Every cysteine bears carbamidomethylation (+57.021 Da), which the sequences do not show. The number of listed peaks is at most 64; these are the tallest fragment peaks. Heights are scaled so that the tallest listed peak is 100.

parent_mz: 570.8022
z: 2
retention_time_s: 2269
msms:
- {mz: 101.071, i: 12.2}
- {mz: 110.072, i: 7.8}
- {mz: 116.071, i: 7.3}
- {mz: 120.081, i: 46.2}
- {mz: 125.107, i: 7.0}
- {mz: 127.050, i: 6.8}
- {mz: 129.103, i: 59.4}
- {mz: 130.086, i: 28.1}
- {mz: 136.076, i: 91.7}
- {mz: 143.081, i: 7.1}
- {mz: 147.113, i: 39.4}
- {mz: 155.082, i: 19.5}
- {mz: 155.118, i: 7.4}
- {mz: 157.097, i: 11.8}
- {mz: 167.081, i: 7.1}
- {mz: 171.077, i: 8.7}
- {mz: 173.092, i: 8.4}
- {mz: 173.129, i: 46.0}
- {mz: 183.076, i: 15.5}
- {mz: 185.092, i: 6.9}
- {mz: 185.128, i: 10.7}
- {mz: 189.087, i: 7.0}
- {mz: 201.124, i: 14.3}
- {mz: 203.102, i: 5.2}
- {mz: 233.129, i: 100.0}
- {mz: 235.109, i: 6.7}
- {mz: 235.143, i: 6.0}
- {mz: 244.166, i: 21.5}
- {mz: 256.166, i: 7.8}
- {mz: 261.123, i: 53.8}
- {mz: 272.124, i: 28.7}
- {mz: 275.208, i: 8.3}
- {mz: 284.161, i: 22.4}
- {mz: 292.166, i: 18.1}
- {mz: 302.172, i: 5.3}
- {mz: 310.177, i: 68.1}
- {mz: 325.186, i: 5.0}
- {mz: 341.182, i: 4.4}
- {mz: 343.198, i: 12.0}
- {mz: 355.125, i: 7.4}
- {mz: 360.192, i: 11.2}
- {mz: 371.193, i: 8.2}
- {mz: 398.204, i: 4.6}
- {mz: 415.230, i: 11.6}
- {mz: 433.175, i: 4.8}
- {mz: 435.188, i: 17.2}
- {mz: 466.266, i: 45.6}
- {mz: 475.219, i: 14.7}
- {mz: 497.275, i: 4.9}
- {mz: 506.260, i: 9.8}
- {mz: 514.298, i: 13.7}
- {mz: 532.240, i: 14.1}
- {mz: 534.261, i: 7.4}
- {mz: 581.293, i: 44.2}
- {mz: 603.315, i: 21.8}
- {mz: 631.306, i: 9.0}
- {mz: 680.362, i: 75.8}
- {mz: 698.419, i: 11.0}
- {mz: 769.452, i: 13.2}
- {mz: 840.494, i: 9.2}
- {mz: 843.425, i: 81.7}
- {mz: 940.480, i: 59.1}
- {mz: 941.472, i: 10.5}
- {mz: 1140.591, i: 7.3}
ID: LSPYVDGVYK
Certainty: confident, 99%
Mods: none
Formula: C54H81N11O16
Monoisotopic mass: 1139.5863 Da
Precursor error: +3.1 ppm
Bond coverage: 7 of 9
Protein match: Peptidase, M24 (TPE_1651, S6A0D7)
Residues the ladder does not order: L1-S2, G7-V8
Peak labels:
129.103	y1-H2O
130.086	y1-NH3
136.076	imm(Y)
147.113	y1
157.097	internal GV
167.081	internal SP-H2O
173.129	a2
185.092	internal SP
201.124	b2
233.129	internal PY-CO
261.123	internal PY
272.124	internal VDG
292.166	y2-H2O
310.177	y2
360.192	internal PYV
371.193	internal VDGV
435.188	internal YVDG
466.266	y4
475.219	internal PYVD
532.240	internal PYVDG
581.293	y5
631.306	internal PYVDGV
680.362	y6
843.425	y7
940.480	y8
1140.591	parent
Probable co-eluting peptide: STLAAAIVGNPK [z=2] - b2 189.087, y2 244.166, b3 302.172, y4 415.230, y5 514.298, y7 698.419, y9 840.494

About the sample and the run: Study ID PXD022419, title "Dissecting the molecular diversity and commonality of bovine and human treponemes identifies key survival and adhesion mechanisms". Experimental condition: organism: Treponema pedis; material: cell pellet. enzyme=trypsin. Tandem mass spectra were obtained on Q Exactive.